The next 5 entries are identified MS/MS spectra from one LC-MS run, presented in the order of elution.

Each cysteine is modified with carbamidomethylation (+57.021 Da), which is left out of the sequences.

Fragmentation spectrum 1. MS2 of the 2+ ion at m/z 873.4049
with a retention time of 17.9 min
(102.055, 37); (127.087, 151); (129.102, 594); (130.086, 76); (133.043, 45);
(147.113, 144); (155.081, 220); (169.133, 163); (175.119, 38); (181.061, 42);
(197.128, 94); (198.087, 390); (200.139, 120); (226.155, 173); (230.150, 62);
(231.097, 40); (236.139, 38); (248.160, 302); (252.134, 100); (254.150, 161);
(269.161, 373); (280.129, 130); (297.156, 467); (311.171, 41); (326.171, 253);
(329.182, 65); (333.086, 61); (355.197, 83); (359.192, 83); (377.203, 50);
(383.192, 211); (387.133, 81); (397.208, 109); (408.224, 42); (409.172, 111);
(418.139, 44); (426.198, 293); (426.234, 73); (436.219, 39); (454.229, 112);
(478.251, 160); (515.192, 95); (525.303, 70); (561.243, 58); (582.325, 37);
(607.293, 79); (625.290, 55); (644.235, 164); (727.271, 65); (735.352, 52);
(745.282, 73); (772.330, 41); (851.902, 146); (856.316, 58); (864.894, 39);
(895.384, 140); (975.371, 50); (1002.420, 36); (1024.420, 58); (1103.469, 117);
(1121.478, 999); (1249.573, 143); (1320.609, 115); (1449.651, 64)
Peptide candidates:
1) [Carbamyl]-GPVEAKPECQETETK, probability 99%
Taxon: Homo sapiens
Fragment matches: 102.06 -> imm. E | 129.10 -> y1-18 | 130.09 -> y1-17 | 133.04 -> imm. C(cam) | 147.11 -> y1 | 169.13 -> int. PV-28 | 197.13 -> int. PV | 198.09 -> b2 | 200.14 -> int. AK | 226.16 -> int. KP | 230.15 -> y2-18 | 231.10 -> int. ET | 248.16 -> y2 | 269.16 -> a3 | 297.16 -> b3 | 311.17 -> int. EAK-18 | 326.17 -> int. PVE | 329.18 -> int. EAK | 355.20 -> int. KPE | 359.19 -> y3-18 | 377.20 -> y3 | 387.13 -> int. PEC | 397.21 -> int. PVEA | 418.14 -> int. ECQ | 426.20 -> b4 | 426.23 -> int. EAKP | 478.25 -> y4 | 515.19 -> int. PECQ | 525.30 -> int. PVEAK | 561.24 -> y9(2+) | 607.29 -> y5 | 625.29 -> y10(2+) | 644.24 -> int. PECQE | 735.35 -> y6 | 745.28 -> int. PECQET | 864.89 -> parent-17(2+) | 895.38 -> y7 | 1024.42 -> y8 | 1103.47 -> y9-18 | 1121.48 -> y9 | 1249.57 -> y10 | 1320.61 -> y11 | 1449.65 -> y12

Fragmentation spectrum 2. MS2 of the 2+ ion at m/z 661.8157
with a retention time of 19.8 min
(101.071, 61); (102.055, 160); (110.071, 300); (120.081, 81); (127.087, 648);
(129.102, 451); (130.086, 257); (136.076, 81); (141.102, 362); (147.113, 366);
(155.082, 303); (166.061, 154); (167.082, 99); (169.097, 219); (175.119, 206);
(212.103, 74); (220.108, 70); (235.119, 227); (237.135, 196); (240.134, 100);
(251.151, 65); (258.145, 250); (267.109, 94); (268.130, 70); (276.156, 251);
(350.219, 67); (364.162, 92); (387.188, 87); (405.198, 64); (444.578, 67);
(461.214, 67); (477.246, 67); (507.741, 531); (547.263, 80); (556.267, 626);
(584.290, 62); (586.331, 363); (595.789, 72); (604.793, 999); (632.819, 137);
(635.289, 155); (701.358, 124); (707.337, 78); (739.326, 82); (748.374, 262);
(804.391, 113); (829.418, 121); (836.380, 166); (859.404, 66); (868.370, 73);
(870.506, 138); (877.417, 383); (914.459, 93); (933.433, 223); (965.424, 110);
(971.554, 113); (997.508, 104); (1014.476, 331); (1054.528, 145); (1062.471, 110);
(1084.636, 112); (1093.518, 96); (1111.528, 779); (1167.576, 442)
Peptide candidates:
1) [Carbamyl]-APPHELTEEEK, probability 99%
Taxon: Homo sapiens
Fragment matches: 102.06 -> imm. E | 110.07 -> imm. H | 129.10 -> y1-18 | 130.09 -> y1-17 | 147.11 -> y1 | 212.10 -> b2 | 235.12 -> int. PH | 258.15 -> y2-18 | 267.11 -> int. HE | 276.16 -> y2 | 364.16 -> int. PHE | 387.19 -> y3-18 | 405.20 -> y3 | 461.21 -> int. PPHE | 477.25 -> int. PHEL | 507.74 -> y8(2+) | 547.26 -> y9-18(2+) | 556.27 -> y9(2+) | 595.79 -> y10-18(2+) | 604.79 -> y10(2+) | 635.29 -> y5 | 707.34 -> int. PHELTE | 748.37 -> y6 | 859.40 -> y7-18 | 877.42 -> y7 | 1014.48 -> y8 | 1093.52 -> y9-18 | 1111.53 -> y9

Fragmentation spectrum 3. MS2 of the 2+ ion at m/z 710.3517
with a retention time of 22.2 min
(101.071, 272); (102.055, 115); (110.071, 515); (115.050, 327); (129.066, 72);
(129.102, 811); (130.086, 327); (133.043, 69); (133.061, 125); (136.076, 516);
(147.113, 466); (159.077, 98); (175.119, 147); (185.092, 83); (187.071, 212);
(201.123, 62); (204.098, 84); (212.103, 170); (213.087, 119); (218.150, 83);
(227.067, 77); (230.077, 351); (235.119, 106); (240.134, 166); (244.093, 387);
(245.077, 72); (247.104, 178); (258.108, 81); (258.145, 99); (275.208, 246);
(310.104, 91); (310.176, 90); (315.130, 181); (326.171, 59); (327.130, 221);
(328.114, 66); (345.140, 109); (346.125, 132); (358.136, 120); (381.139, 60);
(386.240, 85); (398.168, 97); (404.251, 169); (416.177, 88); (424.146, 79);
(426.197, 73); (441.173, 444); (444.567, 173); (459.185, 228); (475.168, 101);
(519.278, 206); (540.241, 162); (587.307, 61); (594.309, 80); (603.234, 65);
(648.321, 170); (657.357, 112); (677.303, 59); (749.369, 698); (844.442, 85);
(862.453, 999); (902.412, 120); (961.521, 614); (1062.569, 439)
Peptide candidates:
1) [Carbamyl]-ADQTVLTEDEKK, probability 99%
Taxon: Homo sapiens
Fragment matches: 101.07 -> imm. Q | 102.06 -> imm. E | 115.05 -> b1 | 129.10 -> y1-18 | 130.09 -> y1-17 | 147.11 -> y1 | 201.12 -> int. TV | 227.07 -> int. ED-18 | 230.08 -> b2 | 240.13 -> int. EK-18 | 244.09 -> int. DQ | 245.08 -> int. ED | 258.15 -> int. EK | 275.21 -> y2 | 327.13 -> int. DQT-18 | 328.11 -> int. TED-18 | 345.14 -> int. DQT | 346.13 -> int. TED | 358.14 -> b3 | 386.24 -> y3-18 | 404.25 -> y3 | 441.17 -> b4-18 | 459.19 -> b4 | 475.17 -> int. TEDE | 519.28 -> y4 | 540.24 -> b5-18 | 587.31 -> y10-17(2+) | 648.32 -> y5 | 749.37 -> y6 | 844.44 -> y7-18 | 862.45 -> y7 | 961.52 -> y8 | 1062.57 -> y9

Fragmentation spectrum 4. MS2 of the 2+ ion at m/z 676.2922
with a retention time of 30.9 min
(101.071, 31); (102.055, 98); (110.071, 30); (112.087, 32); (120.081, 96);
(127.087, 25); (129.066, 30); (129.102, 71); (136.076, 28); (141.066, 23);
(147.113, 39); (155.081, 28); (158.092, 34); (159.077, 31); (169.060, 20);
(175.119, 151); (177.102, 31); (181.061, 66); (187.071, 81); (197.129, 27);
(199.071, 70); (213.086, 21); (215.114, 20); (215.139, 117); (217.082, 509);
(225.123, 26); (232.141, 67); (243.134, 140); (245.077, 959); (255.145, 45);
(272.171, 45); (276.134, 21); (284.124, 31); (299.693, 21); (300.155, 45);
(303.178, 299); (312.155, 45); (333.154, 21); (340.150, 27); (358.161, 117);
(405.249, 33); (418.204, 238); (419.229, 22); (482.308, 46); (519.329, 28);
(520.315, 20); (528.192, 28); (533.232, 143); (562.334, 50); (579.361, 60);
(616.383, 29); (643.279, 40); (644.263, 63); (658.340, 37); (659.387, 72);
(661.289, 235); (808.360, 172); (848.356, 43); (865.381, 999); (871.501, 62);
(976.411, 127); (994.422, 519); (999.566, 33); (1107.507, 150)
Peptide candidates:
1) DELEGFQDDAGR, probability 99%
Taxon: Homo sapiens
Fragment matches: 101.07 -> imm. Q | 102.06 -> imm. E | 112.09 -> imm. R-17 | 120.08 -> imm. F | 129.07 -> int. AG | 158.09 -> y1-17 | 159.08 -> int. EG-28 | 169.06 -> int. EG-18 | 175.12 -> y1 | 187.07 -> int. EG | 215.11 -> y2-17 | 215.14 -> int. EL-28 | 217.08 -> a2 | 225.12 -> int. EL-18 | 232.14 -> y2 | 243.13 -> int. EL | 245.08 -> b2 | 276.13 -> int. FQ | 300.16 -> int. LEG | 303.18 -> y3 | 333.15 -> int. GFQ | 340.15 -> b3-18 | 358.16 -> b3 | 418.20 -> y4 | 533.23 -> y5 | 643.28 -> y6-18 | 644.26 -> y6-17 | 661.29 -> y6 | 808.36 -> y7 | 848.36 -> y8-17 | 865.38 -> y8 | 976.41 -> y9-18 | 994.42 -> y9 | 1107.51 -> y10

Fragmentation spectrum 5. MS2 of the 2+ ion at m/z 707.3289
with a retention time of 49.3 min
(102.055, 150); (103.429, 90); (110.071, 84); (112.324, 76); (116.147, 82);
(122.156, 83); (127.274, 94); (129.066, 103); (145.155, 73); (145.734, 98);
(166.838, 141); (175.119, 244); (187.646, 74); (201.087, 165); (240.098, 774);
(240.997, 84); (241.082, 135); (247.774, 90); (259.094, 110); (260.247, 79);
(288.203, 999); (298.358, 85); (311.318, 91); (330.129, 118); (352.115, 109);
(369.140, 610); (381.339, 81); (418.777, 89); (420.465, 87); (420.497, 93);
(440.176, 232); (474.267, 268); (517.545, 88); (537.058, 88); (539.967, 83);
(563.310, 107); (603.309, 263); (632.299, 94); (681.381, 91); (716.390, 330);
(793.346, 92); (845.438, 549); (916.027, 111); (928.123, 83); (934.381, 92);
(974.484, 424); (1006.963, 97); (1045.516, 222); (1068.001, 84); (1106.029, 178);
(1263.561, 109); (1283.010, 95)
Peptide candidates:
1) [Gln->pyro-Glu]-QQEAEELEADIR, probability 99%
Taxon: Homo sapiens
Fragment matches: 102.06 -> imm. E | 175.12 -> y1 | 201.09 -> int. EA | 240.10 -> b2 | 241.08 -> int. EE-18 | 259.09 -> int. EE | 288.20 -> y2 | 330.13 -> int. EAE | 352.12 -> b3-17 | 369.14 -> b3 | 440.18 -> b4 | 474.27 -> y4 | 603.31 -> y5 | 716.39 -> y6 | 845.44 -> y7 | 974.48 -> y8 | 1045.52 -> y9

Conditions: The sample was prepared from Homo sapiens. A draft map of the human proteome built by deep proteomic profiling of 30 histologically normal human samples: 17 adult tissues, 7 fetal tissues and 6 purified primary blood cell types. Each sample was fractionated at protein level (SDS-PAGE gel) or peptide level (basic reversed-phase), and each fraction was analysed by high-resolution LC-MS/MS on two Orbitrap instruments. Conditions of this sample: clinical group: histologically normal; time: adult; material: adrenal gland; extract: basic reversed-phase peptide fractionation; method: basic reversed-phase fractionation, LTQ Orbitrap Velos; fraction: 33. Digested with trypsin. The fragmentation method was HCD.